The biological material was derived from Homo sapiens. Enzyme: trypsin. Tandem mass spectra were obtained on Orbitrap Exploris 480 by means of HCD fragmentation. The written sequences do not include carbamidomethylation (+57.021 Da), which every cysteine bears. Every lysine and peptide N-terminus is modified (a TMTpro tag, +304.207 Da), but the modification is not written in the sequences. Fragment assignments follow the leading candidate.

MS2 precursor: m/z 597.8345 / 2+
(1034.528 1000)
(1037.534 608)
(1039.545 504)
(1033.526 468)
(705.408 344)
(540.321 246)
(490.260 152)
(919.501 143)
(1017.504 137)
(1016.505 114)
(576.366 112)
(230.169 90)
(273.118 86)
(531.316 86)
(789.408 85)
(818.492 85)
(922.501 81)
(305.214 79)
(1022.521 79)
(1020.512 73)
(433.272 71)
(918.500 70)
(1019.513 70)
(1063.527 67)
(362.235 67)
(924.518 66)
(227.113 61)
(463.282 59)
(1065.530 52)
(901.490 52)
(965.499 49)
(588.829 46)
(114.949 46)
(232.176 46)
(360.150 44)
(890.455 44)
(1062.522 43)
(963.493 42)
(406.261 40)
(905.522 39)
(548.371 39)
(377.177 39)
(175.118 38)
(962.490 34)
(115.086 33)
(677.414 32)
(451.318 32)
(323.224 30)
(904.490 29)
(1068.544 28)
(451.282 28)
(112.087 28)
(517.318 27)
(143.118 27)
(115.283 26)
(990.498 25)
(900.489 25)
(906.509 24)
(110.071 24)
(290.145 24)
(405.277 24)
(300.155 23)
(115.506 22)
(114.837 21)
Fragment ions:
290.145  y2
377.177  y3
490.260  y4
789.408  y7
406.261  b1
463.282  b2
576.366  b3
705.408  b4
818.492  b5
905.522  b6
531.316  b7++
273.118  y2-NH3
360.150  y3-NH3
548.371  a3
677.414  a4
588.829  prec-H2O++
300.155  internal-GLE
112.087  immonium R-NH3
305.214  intact tag
First choice: TGLELSRD (prob. 0.99)
Modifications: only the fixed ones
Molecular formula: C44[13C]7H88N12[15N]2O18
Calculated monoisotopic mass: 1193.6577 Da
Explained intensity: 23%
Backbone bonds with an ion: 7 of 7
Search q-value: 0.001
From protein: Phospholipid transfer protein (PLTP, P55058)
Species: Homo sapiens
Neutral mass: 1193.654 Da